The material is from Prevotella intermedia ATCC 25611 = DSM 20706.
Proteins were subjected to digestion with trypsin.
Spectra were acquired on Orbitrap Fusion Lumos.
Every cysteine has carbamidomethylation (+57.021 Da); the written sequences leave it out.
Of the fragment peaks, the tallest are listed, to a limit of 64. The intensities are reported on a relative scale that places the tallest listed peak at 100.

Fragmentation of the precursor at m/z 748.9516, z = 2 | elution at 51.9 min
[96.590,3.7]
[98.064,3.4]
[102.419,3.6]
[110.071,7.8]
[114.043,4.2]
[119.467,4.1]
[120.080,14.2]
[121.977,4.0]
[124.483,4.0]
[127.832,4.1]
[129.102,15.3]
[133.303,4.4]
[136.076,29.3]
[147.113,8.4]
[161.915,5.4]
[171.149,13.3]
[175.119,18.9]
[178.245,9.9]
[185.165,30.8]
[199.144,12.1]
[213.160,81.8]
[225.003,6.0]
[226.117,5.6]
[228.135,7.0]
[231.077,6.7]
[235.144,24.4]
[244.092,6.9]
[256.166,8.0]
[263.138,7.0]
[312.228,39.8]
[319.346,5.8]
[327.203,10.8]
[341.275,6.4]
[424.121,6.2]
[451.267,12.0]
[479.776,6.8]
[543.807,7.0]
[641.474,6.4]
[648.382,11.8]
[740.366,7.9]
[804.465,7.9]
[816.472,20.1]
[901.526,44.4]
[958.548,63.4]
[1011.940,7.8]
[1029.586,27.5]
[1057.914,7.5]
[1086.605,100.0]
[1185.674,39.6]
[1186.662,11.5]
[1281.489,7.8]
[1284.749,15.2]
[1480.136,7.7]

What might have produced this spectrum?
VIVVGAGPGGLFAALR
P(correct): 0.99

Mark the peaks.
1086.605  y12
213.160  b2
958.548  y10
901.526  y9
312.228  b3
1185.674  y13
185.165  a2
1029.586  y11
175.119  y1
1284.749  y14
120.080  imm(F)
171.149  int(VV-CO)
199.144  int(VV)
451.267  y9^2
327.203  int(VVGA)
256.166  int(VVG)
804.465  y8
543.807  y12^2
228.135  int(VGA)
479.776  y10^2
226.117  int(AGP)